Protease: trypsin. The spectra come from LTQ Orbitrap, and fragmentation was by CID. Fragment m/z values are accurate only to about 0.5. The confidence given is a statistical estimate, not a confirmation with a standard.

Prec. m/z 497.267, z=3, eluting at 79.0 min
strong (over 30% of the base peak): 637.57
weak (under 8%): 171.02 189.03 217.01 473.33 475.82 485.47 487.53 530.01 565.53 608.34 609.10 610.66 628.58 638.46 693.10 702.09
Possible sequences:
#1 SEGSAILDAIRTEK	0.99
Modified residues: none
Explained intensity: 83%
Bond coverage: 4 of 13
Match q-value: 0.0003
Neutral mass: 1488.779 Da
Residues the ladder does not order: S1-E2, I6-K14
Peak identities:
530.01,y9(2+)
565.53,y10(2+)
609.10,y11(2+)
637.57,y12(2+)
217.01,b2
693.10,y13-H2O(2+)